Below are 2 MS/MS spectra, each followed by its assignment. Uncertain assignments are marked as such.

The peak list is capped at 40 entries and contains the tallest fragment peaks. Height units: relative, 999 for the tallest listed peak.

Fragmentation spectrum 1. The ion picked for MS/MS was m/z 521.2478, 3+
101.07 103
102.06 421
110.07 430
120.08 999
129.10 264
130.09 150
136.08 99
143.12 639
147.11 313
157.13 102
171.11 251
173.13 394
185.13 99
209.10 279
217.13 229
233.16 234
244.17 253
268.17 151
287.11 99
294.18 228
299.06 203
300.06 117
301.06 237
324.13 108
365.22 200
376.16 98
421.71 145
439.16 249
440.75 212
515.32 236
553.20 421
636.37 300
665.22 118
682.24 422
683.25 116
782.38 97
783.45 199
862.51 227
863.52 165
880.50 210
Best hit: [+42.0106]-DVSDKIT[+79.9663]QDPPPK, probability 70%; alternatively [+42.0106]-DVS[+79.9663]DKITQDPPPK, probability 25%
Localization is not certain.
Peak labels for the first candidate:
  129.10 y1-H2O or b2(2+)
  147.11 y1
  171.11 y3(2+)
  244.17 y2
  294.18 b5(2+)
  324.13 y3-NH3
  515.32 prec-H2O(3+)
  553.20 y5
  783.45 b7-H3PO4
  862.51 y7

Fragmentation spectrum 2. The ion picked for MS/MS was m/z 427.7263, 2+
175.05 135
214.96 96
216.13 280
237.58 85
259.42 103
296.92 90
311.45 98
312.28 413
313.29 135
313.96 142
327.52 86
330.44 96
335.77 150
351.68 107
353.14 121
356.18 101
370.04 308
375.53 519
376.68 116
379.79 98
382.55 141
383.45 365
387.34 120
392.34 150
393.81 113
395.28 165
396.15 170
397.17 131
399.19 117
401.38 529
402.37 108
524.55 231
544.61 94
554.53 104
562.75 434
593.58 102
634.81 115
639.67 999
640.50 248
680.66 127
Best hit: KSLVAT[+79.9663]R, probability 75%; alternatively KS[+79.9663]LVATR, probability 10%; alternatively another sequence or form, probability 15%
Localization is not certain.
Peak labels for the first candidate:
  175.05 y1
  214.96 y4-H3PO4(2+) or b4(2+)
  216.13 b2
  311.45 b3-H2O or y5-H2O(2+)
  312.28 b3-NH3
  356.18 y2
  639.67 y5
  640.50 y5 13C
  680.66 b6

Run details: The specimen is from Oryza sativa. The study asks how the rice NAC transcription factor ONAC023 is moved into the nucleus under drought and heat stress. Anti-FLAG immunoprecipitation followed by mass spectrometry was done on seedlings of a line overexpressing FLAG-tagged ONAC023 and on wild-type seedlings, after drought or heat stress, in two repeats, to find interacting proteins. Seedlings crosslinked with EGS and formaldehyde, proteins extracted and immunoprecipitated with anti-FLAG magnetic beads, eluted, briefly run on SDS-PAGE, in-gel trypsin digestion; LC-MS/MS on Orbitrap Velos Pro. Mass spectrometer used: LTQ Orbitrap Velos. Expect fragment mass errors of up to 0.5 m/z.